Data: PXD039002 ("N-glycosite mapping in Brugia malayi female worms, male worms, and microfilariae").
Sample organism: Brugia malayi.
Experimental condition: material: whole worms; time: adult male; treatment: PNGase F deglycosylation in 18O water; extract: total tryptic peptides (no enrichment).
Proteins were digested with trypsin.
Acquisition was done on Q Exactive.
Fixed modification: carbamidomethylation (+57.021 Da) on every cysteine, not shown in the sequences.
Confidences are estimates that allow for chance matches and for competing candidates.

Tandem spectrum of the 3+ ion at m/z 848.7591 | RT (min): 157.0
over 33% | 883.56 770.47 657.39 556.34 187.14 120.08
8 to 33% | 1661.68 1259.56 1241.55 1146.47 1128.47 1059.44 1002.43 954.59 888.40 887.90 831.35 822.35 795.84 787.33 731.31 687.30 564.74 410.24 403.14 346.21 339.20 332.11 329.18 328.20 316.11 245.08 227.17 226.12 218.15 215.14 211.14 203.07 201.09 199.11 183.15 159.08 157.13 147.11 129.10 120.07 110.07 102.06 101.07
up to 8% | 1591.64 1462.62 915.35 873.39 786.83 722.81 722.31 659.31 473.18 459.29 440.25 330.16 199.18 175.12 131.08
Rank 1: TIDGYHWEGSISDEALITPLQAK
Est. probability: 0.99
Runners-up: none in contention
Modifications: none | Formula: C114H174N28O38 | Mass error: +0.4 ppm | Matched intensity: 90% | Cleavages seen: 18 of 22 | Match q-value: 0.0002 | Protein's organism: Brugia malayi
Ion assignments: 101.07 Imm-Q | 102.06 Imm-E | 110.07 Imm-H | 129.10 y1-H2O | 147.11 y1 | 183.15 int(PL-CO) | 187.14 a2 | 199.11 int(TP) | 199.18 int(LI-CO) | 201.09 int(EA) | 203.07 int(SD) | 211.14 int(PL) | 215.14 b2 | 218.15 y2 | 227.17 int(LI) | 245.08 int(DE) | 316.11 int(DEA) | 328.20 y3-H2O | 329.18 y3-NH3 | 330.16 b3 | 332.11 int(SDE) | 339.20 int(PLQ) | 346.21 y3 | 403.14 int(SDEA) | 410.24 int(PLQA) | 440.25 int(TPLQ) | 459.29 y4 | 473.18 int(DGYH) | 556.34 y5 | 564.74 b10-H2O 2+ | 657.39 y6 | 659.31 a6 | 687.30 b6 | 722.31 b13-H2O 2+ | 722.81 b13-H2O 2+ 13C | 731.31 b13 2+ | 770.47 y7 | 786.83 b14-H2O 2+ | 787.33 b14-H2O 2+ 13C | 795.84 b14 2+ | 822.35 b15-H2O 2+ | 831.35 b15 2+ | 873.39 b7 | 883.56 y8 | 887.90 b16 2+ | 888.40 b16 2+ 13C | 954.59 y9 | 1002.43 b8 | 1059.44 b9 | 1128.47 b10-H2O | 1146.47 b10 | 1241.55 b11-H2O | 1259.56 b11 | 1661.68 b15